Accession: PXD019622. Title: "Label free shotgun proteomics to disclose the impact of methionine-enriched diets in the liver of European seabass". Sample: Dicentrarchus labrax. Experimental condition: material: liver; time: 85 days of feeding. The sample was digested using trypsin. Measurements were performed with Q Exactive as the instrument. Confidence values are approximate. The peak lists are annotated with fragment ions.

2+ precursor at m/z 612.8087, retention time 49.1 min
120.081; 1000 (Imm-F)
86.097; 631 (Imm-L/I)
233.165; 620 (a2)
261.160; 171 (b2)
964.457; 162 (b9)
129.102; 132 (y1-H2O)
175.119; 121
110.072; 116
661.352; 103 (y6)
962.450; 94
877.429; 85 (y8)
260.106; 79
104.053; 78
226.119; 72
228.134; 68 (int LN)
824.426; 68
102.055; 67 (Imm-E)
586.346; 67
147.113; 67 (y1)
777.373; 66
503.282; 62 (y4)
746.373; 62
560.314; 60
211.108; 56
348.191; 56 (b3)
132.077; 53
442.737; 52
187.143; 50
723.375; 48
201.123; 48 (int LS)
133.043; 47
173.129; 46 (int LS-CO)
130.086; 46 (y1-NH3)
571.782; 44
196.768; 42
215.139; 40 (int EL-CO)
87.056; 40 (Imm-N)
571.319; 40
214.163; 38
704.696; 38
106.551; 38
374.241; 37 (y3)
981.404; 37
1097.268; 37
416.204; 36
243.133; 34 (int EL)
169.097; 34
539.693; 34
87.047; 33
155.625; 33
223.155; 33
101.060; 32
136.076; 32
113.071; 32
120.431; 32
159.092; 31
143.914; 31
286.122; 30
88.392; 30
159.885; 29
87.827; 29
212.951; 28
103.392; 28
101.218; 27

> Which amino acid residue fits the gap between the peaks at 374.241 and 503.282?
Difference 129.041, in line with glutamate (E) (residue mass 129.043).

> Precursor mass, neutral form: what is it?
Applying (m/z − 1.00728) × 2 yields 1223.603 Da.

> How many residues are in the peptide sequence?
It has 11 residues.

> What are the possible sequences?
FLSTDGTELNK (prob. 99%)